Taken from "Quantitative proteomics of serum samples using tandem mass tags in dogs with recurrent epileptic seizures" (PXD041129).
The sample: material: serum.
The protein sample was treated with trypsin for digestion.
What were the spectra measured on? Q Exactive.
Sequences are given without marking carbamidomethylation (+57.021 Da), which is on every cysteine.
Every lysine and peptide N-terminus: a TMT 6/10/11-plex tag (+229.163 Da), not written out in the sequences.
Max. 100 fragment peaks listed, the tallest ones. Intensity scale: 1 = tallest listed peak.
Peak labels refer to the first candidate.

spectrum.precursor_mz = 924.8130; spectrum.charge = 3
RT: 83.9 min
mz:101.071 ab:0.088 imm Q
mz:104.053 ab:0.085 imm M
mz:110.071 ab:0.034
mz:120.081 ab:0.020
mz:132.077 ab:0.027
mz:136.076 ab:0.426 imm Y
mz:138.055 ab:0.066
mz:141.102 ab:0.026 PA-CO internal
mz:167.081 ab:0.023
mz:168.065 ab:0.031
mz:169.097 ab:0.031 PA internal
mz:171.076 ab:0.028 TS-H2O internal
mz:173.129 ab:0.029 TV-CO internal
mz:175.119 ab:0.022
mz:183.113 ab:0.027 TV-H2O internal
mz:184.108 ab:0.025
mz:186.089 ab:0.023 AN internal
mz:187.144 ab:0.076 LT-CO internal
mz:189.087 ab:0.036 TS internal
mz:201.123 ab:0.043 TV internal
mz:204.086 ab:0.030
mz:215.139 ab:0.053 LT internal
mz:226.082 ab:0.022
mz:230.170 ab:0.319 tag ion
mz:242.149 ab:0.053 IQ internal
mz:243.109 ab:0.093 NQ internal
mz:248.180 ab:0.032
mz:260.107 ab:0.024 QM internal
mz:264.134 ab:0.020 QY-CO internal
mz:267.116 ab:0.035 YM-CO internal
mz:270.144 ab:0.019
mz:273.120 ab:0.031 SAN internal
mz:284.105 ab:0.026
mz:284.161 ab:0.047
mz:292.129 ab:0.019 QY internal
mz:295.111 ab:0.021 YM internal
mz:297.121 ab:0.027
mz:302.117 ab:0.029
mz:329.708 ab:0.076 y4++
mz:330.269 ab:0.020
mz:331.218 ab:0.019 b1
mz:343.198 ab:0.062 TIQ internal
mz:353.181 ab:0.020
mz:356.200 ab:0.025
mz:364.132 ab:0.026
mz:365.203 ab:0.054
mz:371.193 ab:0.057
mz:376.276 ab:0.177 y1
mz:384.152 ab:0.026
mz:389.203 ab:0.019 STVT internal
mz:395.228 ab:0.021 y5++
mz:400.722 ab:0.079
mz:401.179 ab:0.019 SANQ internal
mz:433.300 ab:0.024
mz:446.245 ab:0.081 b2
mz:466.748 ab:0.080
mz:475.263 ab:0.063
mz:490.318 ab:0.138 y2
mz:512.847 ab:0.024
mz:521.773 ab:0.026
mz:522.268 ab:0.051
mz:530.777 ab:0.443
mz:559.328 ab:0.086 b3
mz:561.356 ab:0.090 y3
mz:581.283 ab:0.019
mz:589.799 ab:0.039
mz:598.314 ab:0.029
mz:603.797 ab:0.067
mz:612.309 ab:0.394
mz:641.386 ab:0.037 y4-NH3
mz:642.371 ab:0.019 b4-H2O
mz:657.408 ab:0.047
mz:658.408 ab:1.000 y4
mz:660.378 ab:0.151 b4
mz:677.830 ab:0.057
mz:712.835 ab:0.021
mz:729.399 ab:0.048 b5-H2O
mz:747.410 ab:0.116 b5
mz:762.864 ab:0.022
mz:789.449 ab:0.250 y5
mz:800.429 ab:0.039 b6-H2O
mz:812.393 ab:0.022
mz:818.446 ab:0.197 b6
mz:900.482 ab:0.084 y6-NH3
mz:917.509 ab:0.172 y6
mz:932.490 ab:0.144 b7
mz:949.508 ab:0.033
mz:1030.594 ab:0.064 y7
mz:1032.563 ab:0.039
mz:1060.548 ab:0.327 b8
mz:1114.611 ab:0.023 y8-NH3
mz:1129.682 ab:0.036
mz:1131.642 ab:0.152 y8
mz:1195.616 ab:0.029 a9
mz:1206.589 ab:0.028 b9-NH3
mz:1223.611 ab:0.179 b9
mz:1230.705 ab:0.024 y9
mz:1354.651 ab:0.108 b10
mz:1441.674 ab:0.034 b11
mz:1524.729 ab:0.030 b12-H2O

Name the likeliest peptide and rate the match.
TDLTSANQYMSTVTIQMPANK (99%)